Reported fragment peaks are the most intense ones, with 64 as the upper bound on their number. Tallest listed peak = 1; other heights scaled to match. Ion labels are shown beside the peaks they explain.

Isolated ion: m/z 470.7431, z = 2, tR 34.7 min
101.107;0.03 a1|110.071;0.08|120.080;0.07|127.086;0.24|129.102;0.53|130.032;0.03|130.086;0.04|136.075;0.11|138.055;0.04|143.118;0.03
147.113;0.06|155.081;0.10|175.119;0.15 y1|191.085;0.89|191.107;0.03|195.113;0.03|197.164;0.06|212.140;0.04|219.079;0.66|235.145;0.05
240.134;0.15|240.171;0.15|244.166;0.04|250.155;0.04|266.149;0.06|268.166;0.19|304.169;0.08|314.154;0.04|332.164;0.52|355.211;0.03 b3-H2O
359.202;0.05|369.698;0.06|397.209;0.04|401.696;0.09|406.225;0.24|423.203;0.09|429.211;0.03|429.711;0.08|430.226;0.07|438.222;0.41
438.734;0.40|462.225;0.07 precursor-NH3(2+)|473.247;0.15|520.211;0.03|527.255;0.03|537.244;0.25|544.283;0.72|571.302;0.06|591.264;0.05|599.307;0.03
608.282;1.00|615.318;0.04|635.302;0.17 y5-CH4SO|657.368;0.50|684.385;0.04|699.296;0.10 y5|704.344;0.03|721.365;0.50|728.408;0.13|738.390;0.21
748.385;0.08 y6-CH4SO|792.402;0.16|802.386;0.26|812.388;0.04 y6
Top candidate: KIMM(ox)M(ox)VR (40%) or KIM(ox)MM(ox)VR (30%) or KIM(ox)M(ox)MVR (20%)
Precursor neutral mass: 939.472 Da
Likely co-fragmented peptide: M(ox)AIANTM(ox)R, charge 2, m/z 470.22; its peaks: b2 219.079, b3 332.164, y3 423.203, y4 537.244, y5 608.282, y6 721.365, y7 792.402

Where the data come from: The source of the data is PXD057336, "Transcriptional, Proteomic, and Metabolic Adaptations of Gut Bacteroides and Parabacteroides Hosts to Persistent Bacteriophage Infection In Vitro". Protease: trypsin. Instrument: Orbitrap Exploris 480; fragmentation: HCD.